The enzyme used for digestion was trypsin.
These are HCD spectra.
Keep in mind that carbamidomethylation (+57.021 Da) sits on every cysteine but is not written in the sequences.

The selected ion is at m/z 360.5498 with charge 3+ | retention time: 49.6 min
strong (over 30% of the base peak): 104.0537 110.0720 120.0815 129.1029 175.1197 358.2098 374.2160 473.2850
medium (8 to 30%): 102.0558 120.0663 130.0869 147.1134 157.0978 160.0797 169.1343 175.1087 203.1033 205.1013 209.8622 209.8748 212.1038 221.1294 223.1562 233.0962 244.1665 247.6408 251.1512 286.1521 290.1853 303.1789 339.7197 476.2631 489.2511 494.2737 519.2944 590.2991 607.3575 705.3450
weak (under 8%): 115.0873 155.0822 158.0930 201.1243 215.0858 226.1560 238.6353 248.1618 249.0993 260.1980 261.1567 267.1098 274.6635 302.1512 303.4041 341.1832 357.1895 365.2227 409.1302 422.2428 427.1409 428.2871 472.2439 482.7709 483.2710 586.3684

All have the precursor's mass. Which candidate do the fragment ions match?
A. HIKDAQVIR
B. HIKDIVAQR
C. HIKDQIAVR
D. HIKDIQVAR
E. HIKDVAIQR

Candidate B: HIKDIVAQR. Series b and y, matched ions: 5 for A, 9 for B, 5 for C, 7 for D and 6 for E.

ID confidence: firm
Peak labels: immonium H 110.0720, y1-NH3 158.0930, y1 175.1197, a2 223.1562, b4-H2O^2+ 238.6353, b4^2+ 247.6408, b2 251.1512, y2-NH3 286.1521, y2 303.1789, y3-NH3 357.1895, y3 374.2160, y4 473.2850, b4-H2O 476.2631, b4 494.2737, y5 586.3684, b5 607.3575